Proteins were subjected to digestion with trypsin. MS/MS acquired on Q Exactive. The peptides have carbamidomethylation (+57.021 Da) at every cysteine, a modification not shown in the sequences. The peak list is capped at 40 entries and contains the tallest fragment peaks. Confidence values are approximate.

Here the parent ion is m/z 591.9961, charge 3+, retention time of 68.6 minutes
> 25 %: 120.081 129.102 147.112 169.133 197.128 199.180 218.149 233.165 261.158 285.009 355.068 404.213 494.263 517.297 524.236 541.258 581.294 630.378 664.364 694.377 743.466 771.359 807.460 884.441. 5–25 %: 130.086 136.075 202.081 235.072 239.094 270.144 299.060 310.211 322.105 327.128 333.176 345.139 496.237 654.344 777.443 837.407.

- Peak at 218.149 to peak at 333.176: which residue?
  Peak-to-peak difference 115.027; matches aspartate (D), residue mass 115.027.

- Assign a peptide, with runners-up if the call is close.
  KLNAGDGDLLLFIADAK
Certainty: 0.99

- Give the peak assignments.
  120.08 → imm F
129.10 → y1-18
130.09 → y1-17
147.11 → y1
218.15 → y2
333.18 → y3
404.21 → y4
517.30 → y5
664.36 → y6
771.36 → b8
777.44 → y7
884.44 → b9
Likely co-fragmented peptide: QTDPVLSNLIISSM[Oxidation]LK/3 at m/z 592.33, with b3 345.14, y4 494.26, b5 541.26, y5 581.29, b6 654.34, y6 694.38, y7 807.46